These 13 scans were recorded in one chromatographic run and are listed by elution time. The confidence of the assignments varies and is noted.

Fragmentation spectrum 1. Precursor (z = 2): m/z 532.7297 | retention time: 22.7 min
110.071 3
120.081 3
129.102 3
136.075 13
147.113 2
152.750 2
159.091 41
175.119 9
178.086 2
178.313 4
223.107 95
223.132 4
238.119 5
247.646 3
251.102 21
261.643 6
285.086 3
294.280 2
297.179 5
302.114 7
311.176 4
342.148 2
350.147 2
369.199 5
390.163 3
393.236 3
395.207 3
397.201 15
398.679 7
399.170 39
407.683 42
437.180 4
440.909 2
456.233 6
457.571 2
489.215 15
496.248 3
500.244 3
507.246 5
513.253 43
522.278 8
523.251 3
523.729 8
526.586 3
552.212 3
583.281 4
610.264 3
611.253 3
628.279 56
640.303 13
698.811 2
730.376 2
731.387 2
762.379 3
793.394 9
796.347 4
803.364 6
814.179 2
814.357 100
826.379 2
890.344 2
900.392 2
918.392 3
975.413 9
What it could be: {"SYWDGSGHR": 0.99}
Molecular formula: C46H61N15O15
Bonds covered: 7 of 8
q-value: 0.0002
Observed mass: 1063.445 Da
Residues whose order the peaks leave open: G7-H8
Labelled peaks:
110.071	immonium H
136.075	immonium Y
159.091	immonium W
175.119	y1
223.107	a2
251.102	b2
302.114	int WD
350.147	int YW
369.199	y3
398.679	y7-18(2+)
399.170	y7-17(2+)
407.683	y7(2+)
437.180	b3
456.233	y4
489.215	y8(2+)
513.253	y5
523.729	p-18(2+)
552.212	b4
610.264	y6-18
611.253	y6-17
628.279	y6
796.347	y7-18
814.357	y7
890.344	b8

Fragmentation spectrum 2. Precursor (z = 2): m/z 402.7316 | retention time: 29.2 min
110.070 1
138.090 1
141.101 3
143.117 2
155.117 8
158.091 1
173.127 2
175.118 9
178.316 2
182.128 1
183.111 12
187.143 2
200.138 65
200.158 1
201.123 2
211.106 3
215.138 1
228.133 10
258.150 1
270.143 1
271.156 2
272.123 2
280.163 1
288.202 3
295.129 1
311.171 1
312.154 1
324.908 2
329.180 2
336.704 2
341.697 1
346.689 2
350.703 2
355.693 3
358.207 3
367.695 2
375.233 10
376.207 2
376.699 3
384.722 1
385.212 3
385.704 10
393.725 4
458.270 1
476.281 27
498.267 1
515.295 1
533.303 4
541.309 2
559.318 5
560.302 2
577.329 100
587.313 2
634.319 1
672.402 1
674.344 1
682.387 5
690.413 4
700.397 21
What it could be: {"NLTTSIR": 0.99}
Molecular formula: C33H61N11O12
Bonds covered: 6 of 6
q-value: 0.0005
Observed mass: 803.449 Da
Residues whose order the peaks leave open: none
Labelled peaks:
158.091	y1-17
173.127	int SI-28
175.118	y1
183.111	int SI-18
187.143	int LT-28
200.138	a2
201.123	int SI
211.106	b2-17
215.138	int LT
228.133	b2
280.163	y5-18(2+)
288.202	y2
311.171	b3-18
312.154	b3-17
329.180	b3
336.704	y6-18(2+)
358.207	y3-17
375.233	y3
393.725	p-18(2+)
458.270	y4-18
476.281	y4
559.318	y5-18
560.302	y5-17
577.329	y5
672.402	y6-18
690.413	y6

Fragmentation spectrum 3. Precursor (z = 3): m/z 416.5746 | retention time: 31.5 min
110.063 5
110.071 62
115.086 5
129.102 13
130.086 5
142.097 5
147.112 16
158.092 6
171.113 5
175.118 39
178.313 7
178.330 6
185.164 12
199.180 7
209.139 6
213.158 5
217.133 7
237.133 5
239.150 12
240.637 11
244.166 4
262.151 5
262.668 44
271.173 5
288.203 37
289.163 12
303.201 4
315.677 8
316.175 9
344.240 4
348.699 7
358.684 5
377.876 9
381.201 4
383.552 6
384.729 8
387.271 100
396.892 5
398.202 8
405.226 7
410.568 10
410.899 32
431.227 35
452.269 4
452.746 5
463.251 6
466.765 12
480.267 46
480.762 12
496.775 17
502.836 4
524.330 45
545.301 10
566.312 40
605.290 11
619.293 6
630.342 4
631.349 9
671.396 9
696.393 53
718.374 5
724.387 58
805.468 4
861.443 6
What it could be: {"VRAH[Oxidation]PFHVIR": 0.75, "something else": 0.25}
Observed mass: 1246.702 Da
Labelled peaks:
110.071	immonium H
158.092	y1-17
175.118	y1
185.164	int VI-28
209.139	int HV-28
213.158	int VI
237.133	int HV
239.150	b2-17
240.637	b4(2+)
262.668	y4(2+)
271.173	y2-17
288.203	y2
289.163	b5(2+)
381.201	int RAH[Oxidation]
383.552	y9(3+)
384.729	y6(2+)
387.271	y3
410.568	p-18(3+)
410.899	p-17(3+)
431.227	b7(2+)
452.269	a4
452.746	y7-17(2+)
480.267	b4
480.762	b8(2+)
496.775	y8(2+)
524.330	y4
566.312	y9-17(2+)
671.396	y5
696.393	a6
724.387	b6
861.443	b7

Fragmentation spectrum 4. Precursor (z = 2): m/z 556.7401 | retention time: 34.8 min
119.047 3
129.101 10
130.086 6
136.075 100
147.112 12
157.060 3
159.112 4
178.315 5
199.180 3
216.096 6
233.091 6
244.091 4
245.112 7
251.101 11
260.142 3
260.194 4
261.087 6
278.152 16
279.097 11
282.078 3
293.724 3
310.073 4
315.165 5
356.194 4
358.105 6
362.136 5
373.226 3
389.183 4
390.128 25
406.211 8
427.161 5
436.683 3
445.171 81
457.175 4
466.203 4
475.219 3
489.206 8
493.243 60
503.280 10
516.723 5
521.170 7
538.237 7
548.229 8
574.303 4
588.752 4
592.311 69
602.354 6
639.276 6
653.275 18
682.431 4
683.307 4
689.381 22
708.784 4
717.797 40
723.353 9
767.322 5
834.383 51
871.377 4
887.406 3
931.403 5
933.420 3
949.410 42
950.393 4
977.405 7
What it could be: {"YDE[Dehydrated]MVSQMK": 0.85, "something else": 0.15}
Molecular formula: C47H73N11O16S2
Bonds covered: 8 of 8
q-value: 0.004
Observed mass: 1111.466 Da
Residues whose order the peaks leave open: none
Labelled peaks:
129.101	y1-18
130.086	y1-17
136.075	immonium Y
147.112	y1
216.096	int SQ
251.101	a2
260.142	y2-18
261.087	b2-18
278.152	y2
279.097	b2
315.165	int VSQ
358.105	int DE[Dehydrated]M
362.136	a3
389.183	y3-17
390.128	b3
406.211	y3
457.175	int DE[Dehydrated]MV
466.203	y8-18(2+)
493.243	y4
521.170	b4
548.229	p-17(2+)
574.303	y5-18
592.311	y5
723.353	y6
834.383	y7
931.403	y8-18
949.410	y8

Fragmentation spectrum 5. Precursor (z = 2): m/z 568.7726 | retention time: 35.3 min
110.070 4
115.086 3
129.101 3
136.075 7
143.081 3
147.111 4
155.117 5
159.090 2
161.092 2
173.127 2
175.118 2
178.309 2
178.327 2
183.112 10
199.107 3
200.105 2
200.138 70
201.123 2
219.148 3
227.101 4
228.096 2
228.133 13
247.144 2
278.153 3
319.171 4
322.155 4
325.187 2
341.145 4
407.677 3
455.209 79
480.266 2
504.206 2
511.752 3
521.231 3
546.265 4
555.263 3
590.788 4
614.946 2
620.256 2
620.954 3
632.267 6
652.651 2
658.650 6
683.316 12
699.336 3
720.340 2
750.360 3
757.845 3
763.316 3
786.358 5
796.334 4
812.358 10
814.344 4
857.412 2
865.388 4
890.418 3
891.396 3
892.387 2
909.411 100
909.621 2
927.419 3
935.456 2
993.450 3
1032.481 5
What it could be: {"NLPENYQMK": 0.99}
Molecular formula: C49H77N13O16S
Bonds covered: 6 of 8
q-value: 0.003
Observed mass: 1135.531 Da
Residues whose order the peaks leave open: N5-Q7
Labelled peaks:
129.101	y1-18
136.075	immonium Y
147.111	y1
199.107	int PE-28
200.138	a2
227.101	int PE
228.133	b2
278.153	y2
325.187	b3
341.145	int PEN
455.209	y7(2+)
504.206	int PENY
511.752	y8(2+)
632.267	int PENYQ
683.316	y5
812.358	y6
891.396	y7-18
892.387	y7-17
909.411	y7

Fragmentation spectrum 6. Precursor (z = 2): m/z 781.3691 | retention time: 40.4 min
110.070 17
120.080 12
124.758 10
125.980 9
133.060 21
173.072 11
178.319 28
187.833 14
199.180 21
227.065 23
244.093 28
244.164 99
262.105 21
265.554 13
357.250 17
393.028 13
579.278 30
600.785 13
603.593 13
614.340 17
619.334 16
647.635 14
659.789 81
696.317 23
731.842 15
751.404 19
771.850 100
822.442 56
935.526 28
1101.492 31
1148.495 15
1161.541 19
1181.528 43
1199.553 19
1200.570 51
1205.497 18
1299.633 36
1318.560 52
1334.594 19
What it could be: {"VASM[Oxidation]C[Trioxidation]AIAHQELPK": 0.85, "something else": 0.15}
Molecular formula: C64H108N18O23S2
Bonds covered: 9 of 13
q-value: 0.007
Observed mass: 1560.724 Da
Residues whose order the peaks leave open: S3-M4, C5-A6, Q10-E11, P13-K14
Labelled peaks:
110.070	immonium H
244.164	y2
357.250	y3
579.278	y10(2+)
614.340	y5
659.789	b12(2+)
696.317	y12(2+)
731.842	y13(2+)
751.404	y6
822.442	y7
935.526	y8
1205.497	b11
1318.560	b12

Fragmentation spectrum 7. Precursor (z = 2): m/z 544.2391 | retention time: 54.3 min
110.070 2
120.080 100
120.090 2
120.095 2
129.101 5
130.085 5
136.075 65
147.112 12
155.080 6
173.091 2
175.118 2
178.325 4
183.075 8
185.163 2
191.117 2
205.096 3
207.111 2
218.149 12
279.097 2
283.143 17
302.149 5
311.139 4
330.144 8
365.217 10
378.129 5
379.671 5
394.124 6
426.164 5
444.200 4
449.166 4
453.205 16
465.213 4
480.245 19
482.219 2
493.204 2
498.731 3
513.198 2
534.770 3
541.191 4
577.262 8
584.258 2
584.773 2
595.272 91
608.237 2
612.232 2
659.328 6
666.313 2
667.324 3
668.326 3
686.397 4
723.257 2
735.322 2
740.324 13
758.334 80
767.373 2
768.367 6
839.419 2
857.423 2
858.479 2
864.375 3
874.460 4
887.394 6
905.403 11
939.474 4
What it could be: {"[Glu->pyro-Glu]-EAFYDDFAK": 0.75, "something else": 0.25}
Observed mass: 1086.464 Da
Labelled peaks:
120.080	immonium F
129.101	y1-18
130.085	y1-17
136.075	immonium Y
147.112	y1
155.080	a2
183.075	b2
218.149	y2
279.097	int YD
283.143	int FY-28
302.149	a3
311.139	int FY
330.144	b3
365.217	y3
378.129	int DDF
379.671	y6(2+)
394.124	int YDD
426.164	int FYD
444.200	y7-18(2+)
449.166	int DDFA
453.205	y7(2+)
465.213	a4
480.245	y4
493.204	b4
541.191	int FYDD
577.262	y5-18
595.272	y5
608.237	b5
723.257	b6
740.324	y6-18
758.334	y6
887.394	y7-18
905.403	y7

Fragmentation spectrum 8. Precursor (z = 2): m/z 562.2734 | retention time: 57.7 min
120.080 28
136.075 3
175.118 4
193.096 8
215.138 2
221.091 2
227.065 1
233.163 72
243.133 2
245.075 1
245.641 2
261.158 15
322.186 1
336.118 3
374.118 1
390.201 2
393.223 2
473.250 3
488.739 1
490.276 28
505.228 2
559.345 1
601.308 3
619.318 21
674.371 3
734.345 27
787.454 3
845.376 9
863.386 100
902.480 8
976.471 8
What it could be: {"FIEDEPAFR": 0.99}
Molecular formula: C52H74N12O16
Bonds covered: 8 of 8
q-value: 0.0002
Observed mass: 1122.532 Da
Residues whose order the peaks leave open: none
Labelled peaks:
120.080	immonium F
175.118	y1
215.138	int IE-28
227.065	int ED-18
233.163	a2
243.133	int IE
245.075	int ED
245.641	y4(2+)
261.158	b2
322.186	y2
374.118	int EDE
390.201	b3
393.223	y3
473.250	y4-17
488.739	y8(2+)
490.276	y4
505.228	b4
601.308	y5-18
619.318	y5
734.345	y6
845.376	y7-18
863.386	y7
976.471	y8

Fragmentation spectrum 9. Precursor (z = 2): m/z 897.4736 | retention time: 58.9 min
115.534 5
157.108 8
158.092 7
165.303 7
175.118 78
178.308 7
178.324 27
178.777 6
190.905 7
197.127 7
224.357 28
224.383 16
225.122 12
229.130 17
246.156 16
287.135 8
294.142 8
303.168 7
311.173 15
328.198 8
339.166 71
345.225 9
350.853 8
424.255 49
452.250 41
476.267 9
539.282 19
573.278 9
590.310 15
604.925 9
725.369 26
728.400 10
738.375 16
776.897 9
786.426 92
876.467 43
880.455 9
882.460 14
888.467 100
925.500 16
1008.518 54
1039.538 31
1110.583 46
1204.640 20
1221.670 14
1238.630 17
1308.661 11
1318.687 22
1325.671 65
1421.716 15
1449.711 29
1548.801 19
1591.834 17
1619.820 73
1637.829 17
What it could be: {"[Glu->pyro-Glu]-ELNISQANRPVNMVAR": 0.75, "something else": 0.25}
Observed mass: 1792.933 Da
Labelled peaks:
157.108	y1-18
158.092	y1-17
175.118	y1
197.127	a2
225.122	b2
229.130	y2-17
246.156	y2
287.135	int SQA
311.173	a3
328.198	y3-17
339.166	b3
345.225	y3
424.255	a4
452.250	b4
476.267	y4
539.282	b5
573.278	y5-17
590.310	y5
725.369	b13(2+)
728.400	y13(2+)
738.375	b7
776.897	y14-17(2+)
786.426	y7
888.467	p-18(2+)
925.500	y8-17
1008.518	b9
1039.538	y9-17
1110.583	y10-17
1204.640	b11
1238.630	y11-17
1318.687	b12
1325.671	y12-17
1449.711	b13
1548.801	b14
1591.834	a15
1619.820	b15

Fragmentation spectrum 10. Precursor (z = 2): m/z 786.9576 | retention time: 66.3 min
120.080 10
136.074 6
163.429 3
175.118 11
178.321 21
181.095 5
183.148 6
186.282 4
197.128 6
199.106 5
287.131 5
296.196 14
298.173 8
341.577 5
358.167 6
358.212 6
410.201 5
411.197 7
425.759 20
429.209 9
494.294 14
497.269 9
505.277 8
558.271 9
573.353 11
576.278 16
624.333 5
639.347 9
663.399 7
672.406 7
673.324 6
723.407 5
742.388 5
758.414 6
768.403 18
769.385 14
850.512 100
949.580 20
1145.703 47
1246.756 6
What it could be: {"SAAPTPVVPPPVLATR": 0.90}
Molecular formula: C72H121N19O20
Bonds covered: 6 of 15
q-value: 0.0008
Observed mass: 1571.901 Da
Residues whose order the peaks leave open: S1-A3, P6-V7, P9-T15
Labelled peaks:
175.118	y1
181.095	int PT-18
197.128	int PV
199.106	int PT
296.196	int PVV
298.173	int TPV
410.201	b5-18
425.759	y8(2+)
494.294	int PTPVV
573.353	y11(2+)
624.333	b7
663.399	y13-18(2+)
672.406	y13(2+)
723.407	b8
850.512	y8
949.580	y9
1145.703	y11
1246.756	y12

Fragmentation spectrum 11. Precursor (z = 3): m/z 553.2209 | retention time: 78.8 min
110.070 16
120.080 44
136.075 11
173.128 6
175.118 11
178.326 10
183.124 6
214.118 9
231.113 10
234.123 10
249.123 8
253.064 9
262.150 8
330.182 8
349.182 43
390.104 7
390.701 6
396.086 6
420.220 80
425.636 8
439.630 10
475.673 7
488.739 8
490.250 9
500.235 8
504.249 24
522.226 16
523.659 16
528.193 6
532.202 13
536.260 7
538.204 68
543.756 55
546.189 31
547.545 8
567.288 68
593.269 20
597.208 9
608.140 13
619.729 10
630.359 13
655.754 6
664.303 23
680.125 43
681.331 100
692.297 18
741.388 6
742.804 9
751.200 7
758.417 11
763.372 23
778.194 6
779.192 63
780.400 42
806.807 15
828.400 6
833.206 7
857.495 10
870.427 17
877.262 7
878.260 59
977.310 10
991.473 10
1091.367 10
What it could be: {"C[Nethylmaleimide]PDADVVVNFASSR, carrying an iron(III) ion in place of three protons (+52.911 Da) at an undetermined site": 0.90}
Observed mass: 1656.641 Da
Labelled peaks:
120.080	immonium F
175.118	y1
214.118	int VN
262.150	y2
349.182	y3
390.701	y7(2+)
420.220	y4
547.545	p-17(3+)
567.288	y5
664.303	y6-17
680.125	b5
681.331	y6
763.372	y7-17
779.192	b6
780.400	y7
878.260	b7
1091.367	b9

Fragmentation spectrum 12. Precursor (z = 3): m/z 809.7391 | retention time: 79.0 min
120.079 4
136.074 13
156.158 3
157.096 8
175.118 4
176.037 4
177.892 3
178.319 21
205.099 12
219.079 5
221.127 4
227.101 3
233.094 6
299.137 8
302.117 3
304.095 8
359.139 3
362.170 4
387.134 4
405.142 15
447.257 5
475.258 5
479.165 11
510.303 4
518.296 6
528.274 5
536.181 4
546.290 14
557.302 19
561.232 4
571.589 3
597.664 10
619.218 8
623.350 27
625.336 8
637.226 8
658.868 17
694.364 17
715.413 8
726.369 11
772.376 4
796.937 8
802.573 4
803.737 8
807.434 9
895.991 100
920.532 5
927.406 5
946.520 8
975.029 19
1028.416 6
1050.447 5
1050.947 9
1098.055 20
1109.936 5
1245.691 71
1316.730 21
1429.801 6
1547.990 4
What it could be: {"TM[Oxidation]C[Nethylmaleimide]GTPTYLAPEVILHPDAVR with an M+2 precursor": 0.90}
Molecular formula: C107H169N27O33S2
Bonds covered: 14 of 20
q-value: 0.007
Observed mass: 2426.195 Da (M+2 peak)
Residues whose order the peaks leave open: T1-M2, P6-T7, P11-E12, P17-V20
Labelled peaks:
136.074	immonium Y
175.118	y1
227.101	int PE
362.170	int PTY
387.134	int C[Nethylmaleimide]GT
510.303	y9(2+)
546.290	int PTYLA
557.302	y5
623.350	y11(2+)
658.868	y12(2+)
694.364	y6
715.413	y13(2+)
726.369	y19(3+)
796.937	y14(2+)
807.434	y7
895.991	y16(2+)
920.532	y8
946.520	y17(2+)
975.029	y18(2+)
1245.691	y11
1316.730	y12
1429.801	y13

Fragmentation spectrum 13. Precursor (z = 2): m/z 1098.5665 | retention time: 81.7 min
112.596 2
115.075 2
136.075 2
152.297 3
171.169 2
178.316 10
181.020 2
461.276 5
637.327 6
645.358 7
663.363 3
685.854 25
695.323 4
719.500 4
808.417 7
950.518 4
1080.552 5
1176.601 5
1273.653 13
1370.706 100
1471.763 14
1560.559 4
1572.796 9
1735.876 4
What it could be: {"LLYAYTTPPPESALTAFANR": 0.90}
Molecular formula: C102H154N24O30
Bonds covered: 7 of 19
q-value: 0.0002
Observed mass: 2195.118 Da
Residues whose order the peaks leave open: L1-A4, P10-E11, S12-R20
Labelled peaks:
136.075	immonium Y
461.276	b4
637.327	y12(2+)
685.854	y13(2+)
808.417	b7-18
950.518	y9
1176.601	y11
1273.653	y12
1370.706	y13
1471.763	y14
1572.796	y15
1735.876	y16

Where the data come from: Species in the dataset: Yarrowia lipolytica and Rhodotorula toruloides. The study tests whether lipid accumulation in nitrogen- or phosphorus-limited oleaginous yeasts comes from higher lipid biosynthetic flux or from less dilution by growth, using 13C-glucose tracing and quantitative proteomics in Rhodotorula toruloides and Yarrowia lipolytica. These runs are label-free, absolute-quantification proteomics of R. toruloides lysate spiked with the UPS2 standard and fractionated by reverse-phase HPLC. Sample details: strain: IFO0880; material: cells; method: label-free data-dependent acquisition, Orbitrap Fusion Lumos. Proteolysis was carried out with trypsin. Fragmentation method: HCD.